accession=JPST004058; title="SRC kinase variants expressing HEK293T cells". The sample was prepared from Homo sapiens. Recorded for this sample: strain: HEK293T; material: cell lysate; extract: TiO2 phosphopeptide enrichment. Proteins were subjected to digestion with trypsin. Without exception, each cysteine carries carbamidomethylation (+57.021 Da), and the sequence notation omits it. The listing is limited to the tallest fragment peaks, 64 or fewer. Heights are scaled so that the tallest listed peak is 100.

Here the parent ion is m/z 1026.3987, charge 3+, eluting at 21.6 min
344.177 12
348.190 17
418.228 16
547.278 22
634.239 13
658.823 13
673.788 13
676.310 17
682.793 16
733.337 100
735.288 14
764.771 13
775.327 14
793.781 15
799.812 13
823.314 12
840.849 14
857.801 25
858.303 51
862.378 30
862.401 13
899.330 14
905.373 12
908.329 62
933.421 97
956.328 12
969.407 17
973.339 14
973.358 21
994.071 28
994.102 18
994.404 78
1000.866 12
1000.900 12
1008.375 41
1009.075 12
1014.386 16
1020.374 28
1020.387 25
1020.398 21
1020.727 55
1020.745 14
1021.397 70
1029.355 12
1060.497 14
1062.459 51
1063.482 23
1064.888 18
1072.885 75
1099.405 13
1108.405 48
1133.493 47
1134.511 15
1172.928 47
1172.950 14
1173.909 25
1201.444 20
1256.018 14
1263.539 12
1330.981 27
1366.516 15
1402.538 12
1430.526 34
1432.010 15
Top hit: EGSS[Phospho]EKEEGEQEEGETEAEAEGEEAEAK, favoured, 70% or EGS[Phospho]SEKEEGEQEEGETEAEAEGEEAEAK, outside chance, 25%
The doubt is over which residue is modified.
Source protein: Neurofilament medium polypeptide (NEFM, P07197)
Organism: Homo sapiens
Neutral mass: 3076.174 Da
Peak annotations under the best match:
- y4, 418.228
- y5, 547.278
- y13-NH3 2+, 673.788
- y6, 676.310
- y7, 733.337
- b13 2+, 764.771
- y15 2+, 775.327
- b15 2+, 857.801
- b15 2+ isotope, 858.303
- y8, 862.378
- b16-H2O 2+, 899.330
- b16 2+, 908.329
- y9, 933.421
- b8, 956.328
- b18 2+, 1008.375
- parent-H2O 3+, 1020.398
- parent-NH3 3+, 1020.727
- y10, 1062.459
- b19 2+, 1072.885
- b20-H2O 2+, 1099.405
- b20 2+, 1108.405
- y11, 1133.493
- b21 2+, 1172.928
- b22 2+, 1201.444
- y25 2+, 1402.538
- b26 2+, 1430.526